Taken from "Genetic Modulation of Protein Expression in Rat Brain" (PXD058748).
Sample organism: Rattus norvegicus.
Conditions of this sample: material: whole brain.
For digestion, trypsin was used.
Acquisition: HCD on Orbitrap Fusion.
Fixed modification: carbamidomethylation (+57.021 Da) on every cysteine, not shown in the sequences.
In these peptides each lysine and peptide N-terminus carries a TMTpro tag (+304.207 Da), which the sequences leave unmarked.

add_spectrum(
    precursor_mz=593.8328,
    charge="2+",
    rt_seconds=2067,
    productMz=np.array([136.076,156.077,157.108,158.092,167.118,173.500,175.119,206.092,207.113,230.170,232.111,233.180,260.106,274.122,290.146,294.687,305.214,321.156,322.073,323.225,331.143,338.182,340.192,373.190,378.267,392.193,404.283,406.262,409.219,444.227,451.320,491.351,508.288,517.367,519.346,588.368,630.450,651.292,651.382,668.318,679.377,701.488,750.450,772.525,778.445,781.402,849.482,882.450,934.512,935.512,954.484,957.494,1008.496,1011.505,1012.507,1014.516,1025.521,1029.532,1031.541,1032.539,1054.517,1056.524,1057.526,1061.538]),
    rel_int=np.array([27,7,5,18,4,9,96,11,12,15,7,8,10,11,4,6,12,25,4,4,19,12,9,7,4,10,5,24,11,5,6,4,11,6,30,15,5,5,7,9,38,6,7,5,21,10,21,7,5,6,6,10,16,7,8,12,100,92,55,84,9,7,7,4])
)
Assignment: TICVAYR
Certainty: 99%
Formula: C46[13C]7H88N12[15N]2O14S; Monoisotopic mass: 1185.6501 Da; Explained intensity: 42%; Bonds covered: 6 of 6; From protein: Plasma membrane calcium-transporting ATPase 2 (Atp2b2, P11506); Position in protein: 671-677; Precursor neutral mass: 1185.651 Da
Fragment matches: 175.119 -> y1+, 679.377 -> b3+, 519.346 -> b2+, 136.076 -> immonium Y, 321.156 -> y2-NH3+, 406.262 -> b1+, 849.482 -> b5+, 778.445 -> b4+, 331.143 -> int. CVA, 158.092 -> y1-NH3+, 338.182 -> y2+, 305.214 -> tag ion, 508.288 -> y4+, 409.219 -> y3+, 392.193 -> y3-NH3+, 781.402 -> y6+, 668.318 -> y5+, 373.190 -> int. ICV, 750.450 -> a4+, 651.382 -> a3+, 444.227 -> int. ICVA, 651.292 -> y5-NH3+, 157.108 -> y1-H2O+, 378.267 -> a1+, 491.351 -> a2+